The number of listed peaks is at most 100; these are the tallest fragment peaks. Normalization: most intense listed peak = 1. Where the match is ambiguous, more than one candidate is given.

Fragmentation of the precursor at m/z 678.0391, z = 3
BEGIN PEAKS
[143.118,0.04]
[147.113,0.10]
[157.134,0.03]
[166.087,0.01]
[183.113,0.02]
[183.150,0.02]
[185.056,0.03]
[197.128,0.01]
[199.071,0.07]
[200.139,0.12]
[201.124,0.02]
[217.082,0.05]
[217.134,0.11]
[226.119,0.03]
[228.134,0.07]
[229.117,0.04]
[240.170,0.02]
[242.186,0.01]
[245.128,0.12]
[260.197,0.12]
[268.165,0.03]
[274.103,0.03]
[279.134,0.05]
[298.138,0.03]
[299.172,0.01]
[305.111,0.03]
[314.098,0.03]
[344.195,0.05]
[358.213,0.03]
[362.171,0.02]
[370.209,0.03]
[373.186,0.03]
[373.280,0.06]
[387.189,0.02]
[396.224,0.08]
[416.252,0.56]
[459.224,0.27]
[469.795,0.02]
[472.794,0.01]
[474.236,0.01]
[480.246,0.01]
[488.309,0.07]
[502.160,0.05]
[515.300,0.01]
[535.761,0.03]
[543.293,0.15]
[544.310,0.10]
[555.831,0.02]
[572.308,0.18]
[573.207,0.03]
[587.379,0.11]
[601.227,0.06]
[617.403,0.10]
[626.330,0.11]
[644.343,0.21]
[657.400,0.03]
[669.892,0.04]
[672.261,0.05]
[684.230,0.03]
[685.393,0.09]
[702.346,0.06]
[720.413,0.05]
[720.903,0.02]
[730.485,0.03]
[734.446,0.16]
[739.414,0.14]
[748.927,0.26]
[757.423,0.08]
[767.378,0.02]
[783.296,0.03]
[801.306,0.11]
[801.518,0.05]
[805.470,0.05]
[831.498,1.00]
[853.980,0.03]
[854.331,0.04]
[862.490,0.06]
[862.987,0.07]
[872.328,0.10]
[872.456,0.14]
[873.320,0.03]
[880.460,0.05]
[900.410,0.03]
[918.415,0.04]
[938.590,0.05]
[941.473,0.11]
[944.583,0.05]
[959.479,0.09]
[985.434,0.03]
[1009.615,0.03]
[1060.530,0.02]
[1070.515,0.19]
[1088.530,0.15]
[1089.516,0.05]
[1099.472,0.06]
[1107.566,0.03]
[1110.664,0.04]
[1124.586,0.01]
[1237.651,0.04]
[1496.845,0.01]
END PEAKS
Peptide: (cam)-LPQFTIDSEIPFVDILK [favoured, 75%]
Observed mass: 2031.095 Da
Peak assignments: 831.498 -> y7 | 416.252 -> y7²⁺ | 459.224 -> int(PFVD) | 644.343 -> b5 | 1070.515 -> b9-H2O | 572.308 -> int(PFVDI) | 734.446 -> y6 | 543.293 -> b4 | 1088.530 -> b9 | 739.414 -> b6-H2O | 872.456 -> b7 | 260.197 -> y2 | 245.128 -> int(PF) | 587.379 -> y5 | 626.330 -> b5-H2O | 217.134 -> int(PF-CO) | 941.473 -> b8-H2O | 147.113 -> y1 | 959.479 -> b8 | 685.393 -> int(PFVDIL) | 396.224 -> b3 | 757.423 -> b6 | 488.309 -> y4 | 199.071 -> int(SE-H2O) | 373.280 -> y3 | 702.346 -> int(PQFTID) | 217.082 -> int(SE) | 344.195 -> int(PFV) | 944.583 -> y8 | 229.117 -> int(ID) | 143.118 -> a1 | 226.119 -> int(PQ) | 358.213 -> int(IPF) | 268.165 -> b2 | 373.186 -> int(PQF) | 1060.530 -> a9 | 201.124 -> int(ID-CO) | 362.171 -> int(FVD) | 240.170 -> a2 | 515.300 -> a4 | 472.794 -> y8²⁺ | 242.186 -> y2-H2O | 474.236 -> int(PQFT)

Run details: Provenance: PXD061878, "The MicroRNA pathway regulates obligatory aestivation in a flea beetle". Species sampled: Psylliodes chrysocephalus. The protease here was trypsin. Spectra from Q Exactive, fragmentation method HCD.